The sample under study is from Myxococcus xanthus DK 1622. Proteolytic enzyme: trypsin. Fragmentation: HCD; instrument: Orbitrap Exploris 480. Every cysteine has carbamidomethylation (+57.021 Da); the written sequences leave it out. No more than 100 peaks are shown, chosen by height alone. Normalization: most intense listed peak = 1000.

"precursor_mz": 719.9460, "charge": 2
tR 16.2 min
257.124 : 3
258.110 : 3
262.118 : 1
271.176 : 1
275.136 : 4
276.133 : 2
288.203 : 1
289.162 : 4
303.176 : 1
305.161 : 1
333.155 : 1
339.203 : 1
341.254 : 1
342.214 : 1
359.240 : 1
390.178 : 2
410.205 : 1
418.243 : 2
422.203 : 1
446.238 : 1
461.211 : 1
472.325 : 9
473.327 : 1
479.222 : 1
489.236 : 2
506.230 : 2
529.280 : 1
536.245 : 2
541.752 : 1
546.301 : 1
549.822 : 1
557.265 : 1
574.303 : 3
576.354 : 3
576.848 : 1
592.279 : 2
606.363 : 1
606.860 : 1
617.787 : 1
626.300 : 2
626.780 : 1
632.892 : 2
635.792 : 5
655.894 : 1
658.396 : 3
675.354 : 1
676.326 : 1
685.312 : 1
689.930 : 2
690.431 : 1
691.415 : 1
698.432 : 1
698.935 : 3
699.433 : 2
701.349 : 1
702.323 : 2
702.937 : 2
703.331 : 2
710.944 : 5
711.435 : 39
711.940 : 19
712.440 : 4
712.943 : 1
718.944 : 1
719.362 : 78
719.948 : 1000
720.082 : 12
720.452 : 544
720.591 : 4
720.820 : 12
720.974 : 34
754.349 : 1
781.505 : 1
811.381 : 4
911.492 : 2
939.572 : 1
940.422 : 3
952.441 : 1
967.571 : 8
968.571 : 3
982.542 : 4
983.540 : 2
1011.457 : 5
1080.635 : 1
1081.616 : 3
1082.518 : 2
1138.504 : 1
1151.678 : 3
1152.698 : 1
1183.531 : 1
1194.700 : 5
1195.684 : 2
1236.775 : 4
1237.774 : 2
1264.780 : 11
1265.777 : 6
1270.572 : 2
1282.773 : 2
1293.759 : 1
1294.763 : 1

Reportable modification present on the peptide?
No modification to report.

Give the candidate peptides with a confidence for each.
KVLVANRGEIAIR - 0.99

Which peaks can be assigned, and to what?
719.948	precursor++
720.452	precursor++ isotope
711.435	precursor-NH3++
711.940	precursor-NH3++ isotope
1264.780	b12
472.325	y4
967.571	b9
1265.777	b12 isotope
710.944	precursor-H2O++
1194.700	y11-NH3
712.440	precursor-NH3++ 2nd isotope
982.542	y9-NH3
1236.775	a12
576.354	b11++
1081.616	y10-NH3
968.571	b9 isotope
1151.678	b11
658.396	y6
632.892	b12++
1237.774	a12 isotope
983.540	y9-NH3 isotope
911.492	y8-NH3
781.505	b7
606.363	y11++
359.240	y3
271.176	y2-NH3
1080.635	b10
473.327	y4 isotope
288.203	y2
1294.763	y12-NH3 isotope
1293.759	y12-NH3
939.572	a9
606.860	y11++ isotope
341.254	b3
655.894	y12++
712.943	precursor-NH3++ 3rd isotope
342.214	y3-NH3
549.822	y10++

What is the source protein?
Propionyl-CoA carboxylase alpha chain (P81185), residues 5 to 17; number of other genes with the same peptide: 2.

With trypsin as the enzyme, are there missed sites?
The enzyme failed to cut after K1 and R7, giving a count of 2.

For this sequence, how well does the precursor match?
Since the calculated m/z is 719.9463, the error works out to -0.4 ppm.

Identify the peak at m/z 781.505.
The peak at m/z 781.505 is assigned to b7, which represents the first 7 residues (KVLVANR), charge 1+.